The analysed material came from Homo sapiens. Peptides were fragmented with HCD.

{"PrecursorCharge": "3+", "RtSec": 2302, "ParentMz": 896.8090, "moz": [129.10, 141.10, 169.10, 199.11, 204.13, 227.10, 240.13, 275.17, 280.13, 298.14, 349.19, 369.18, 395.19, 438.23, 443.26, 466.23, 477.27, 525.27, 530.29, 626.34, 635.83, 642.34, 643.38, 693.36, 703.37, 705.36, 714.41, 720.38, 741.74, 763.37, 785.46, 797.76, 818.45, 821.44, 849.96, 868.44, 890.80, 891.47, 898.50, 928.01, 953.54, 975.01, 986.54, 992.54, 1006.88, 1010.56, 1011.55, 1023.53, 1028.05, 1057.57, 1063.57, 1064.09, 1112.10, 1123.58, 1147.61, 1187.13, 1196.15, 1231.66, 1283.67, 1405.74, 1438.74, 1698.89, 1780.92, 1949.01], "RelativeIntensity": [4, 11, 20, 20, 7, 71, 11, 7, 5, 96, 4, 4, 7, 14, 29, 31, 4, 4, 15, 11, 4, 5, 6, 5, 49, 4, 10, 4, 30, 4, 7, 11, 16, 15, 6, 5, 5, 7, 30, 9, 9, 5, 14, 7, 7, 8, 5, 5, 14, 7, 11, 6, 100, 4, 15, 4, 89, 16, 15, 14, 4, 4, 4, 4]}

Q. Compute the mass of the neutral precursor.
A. 2687.405 Da, obtained as 3 × (m/z − 1.00728).

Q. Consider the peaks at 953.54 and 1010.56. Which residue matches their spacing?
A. The difference is 57.02, which corresponds to glycine (G), residue mass 57.02.

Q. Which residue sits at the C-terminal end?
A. Lysine [K].

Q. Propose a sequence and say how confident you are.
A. PEAPAPAAERPPVPGPGSGPAAALSPAAGK
Conf.: 0.99

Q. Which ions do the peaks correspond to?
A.
mz,ion
1112.10,y25^2
298.14,b3
1196.15,y27^2
227.10,b2
703.37,y17^2
466.23,b5
443.26,y5
169.10,AP internal
199.11,a2
1231.66,y28^2
530.29,y6
1283.67,b13
1147.61,y26^2
821.44,y28^3
438.23,a5
1405.74,y17
1028.05,y23^2
240.13,APA internal
626.34,y15^2
141.10,AP-CO internal
797.76,y27^3
1063.57,y24^2
714.41,y8
953.54,y11
928.01,y21^2
1010.56,y12
275.17,y3
395.19,b4
204.13,y2
992.54,y22^2
785.46,y9
643.38,y7
849.96,y20^2
642.34,b13^2
280.13,b3-H2O
1023.53,b23^2
890.80,precursor-H2O^3
868.44,b19^2
477.27,y11^2
129.10,y1-H2O
1187.13,y27-H2O^2
369.18,EAPA internal
705.36,b8
1123.58,b25^2